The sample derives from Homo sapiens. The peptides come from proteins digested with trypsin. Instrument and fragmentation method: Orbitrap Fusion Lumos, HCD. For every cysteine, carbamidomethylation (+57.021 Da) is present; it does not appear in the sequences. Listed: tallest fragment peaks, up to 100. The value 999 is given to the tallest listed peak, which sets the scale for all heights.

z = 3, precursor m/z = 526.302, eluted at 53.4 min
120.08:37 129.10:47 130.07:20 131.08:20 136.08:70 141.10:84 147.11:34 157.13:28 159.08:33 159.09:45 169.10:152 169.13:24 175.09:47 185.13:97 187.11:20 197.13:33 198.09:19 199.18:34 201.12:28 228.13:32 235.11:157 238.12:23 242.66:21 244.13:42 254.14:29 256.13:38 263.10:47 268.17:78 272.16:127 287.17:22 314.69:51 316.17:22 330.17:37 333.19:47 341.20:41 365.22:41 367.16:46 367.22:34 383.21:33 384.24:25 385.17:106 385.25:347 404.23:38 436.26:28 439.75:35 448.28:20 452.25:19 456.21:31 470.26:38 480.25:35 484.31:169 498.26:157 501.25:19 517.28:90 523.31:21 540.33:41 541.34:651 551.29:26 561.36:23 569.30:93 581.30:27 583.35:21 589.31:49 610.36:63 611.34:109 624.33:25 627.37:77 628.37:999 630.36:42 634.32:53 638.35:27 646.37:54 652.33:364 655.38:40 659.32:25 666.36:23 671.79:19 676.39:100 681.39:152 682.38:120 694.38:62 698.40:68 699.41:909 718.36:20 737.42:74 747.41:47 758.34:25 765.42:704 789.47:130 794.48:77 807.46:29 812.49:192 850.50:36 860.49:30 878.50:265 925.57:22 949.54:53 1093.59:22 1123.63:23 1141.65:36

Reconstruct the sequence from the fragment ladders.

The precursor at m/z 526.302 with charge 3+ has a neutral mass of 1575.884 Da.

The y series goes from the C-terminus, and its starting value is water plus a proton (19.018):
y1 185.13: +166.11 = R(+10.01)
y2 272.16: +87.03 = S
y3 385.25: +113.09 = L/I
y4 484.31: +99.06 = V
y5 541.34: +57.03 = G
y6 628.37: +87.03 = S
y7 699.41: +71.04 = A
y8 812.49: +113.08 = L/I
y9 925.57: +113.08 = L/I
y11 1141.65: +216.08 = a gap, perhaps D + T, or E + S
The whole peptide (MH+) lies 435.24 above the last y ion, matching a stretch of undetermined residues

From the N-terminus, the b series, with one proton (1.007) as its origin:
b2 169.10: +168.09 = a gap, perhaps A + P
b3 268.17: +99.07 = V
b4 365.22: +97.05 = P
b5 436.26: +71.04 = A
b7 652.33: +216.07 = a gap, perhaps D + T, or E + S
b8 765.42: +113.09 = L/I
b9 878.50: +113.08 = L/I
b10 949.54: +71.04 = A
b12 1093.59: +144.05 = a gap, perhaps G + S

Sequence with mass gaps: {168.09}VPA{216.07}LLASGVLSR(+10). Leu and Ile weigh the same, so both are written L.

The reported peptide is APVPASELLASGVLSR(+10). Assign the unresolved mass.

- AP: calculated 168.090, observed 168.09
- SE: calculated 216.075, observed 216.07
Calculated mass 1575.886 Da; observed 1575.884 Da.

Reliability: near certain
Peak assignments:
- int. AS-CO, 131.08
- a2, 141.10
- int. AS, 159.08
- b2, 169.10
- int. PV-CO, 169.13
- y1, 185.13
- int. PV, 197.13
- int. LS, 201.12
- int. PAS-H2O, 238.12
- y4++, 242.66
- int. SGV, 244.13
- int. PAS, 256.13
- b3, 268.17
- y2, 272.16
- y6++, 314.69
- int. SEL, 330.17
- y7-H2O++, 341.20
- b4, 365.22
- int. PASE, 385.17
- y3, 385.25
- b5, 436.26
- int. PVPAS, 452.25
- y4, 484.31
- int. PASEL, 498.26
- y5, 541.34
- int. PVPASE, 581.30
- y6-H2O, 610.36
- y6-NH3, 611.34
- y6, 628.37
- b7-H2O, 634.32
- y13-H2O++, 646.37
- b7, 652.33
- y13++, 655.38
- y7-H2O, 681.39
- y7-NH3, 682.38
- y7, 699.41
- a8, 737.42
- b8-H2O, 747.41
- b8, 765.42
- y8-H2O, 794.48
- y8, 812.49
- a9, 850.50
- b9-H2O, 860.49
- b9, 878.50
- y9, 925.57
- b10, 949.54
- b12, 1093.59
- y11, 1141.65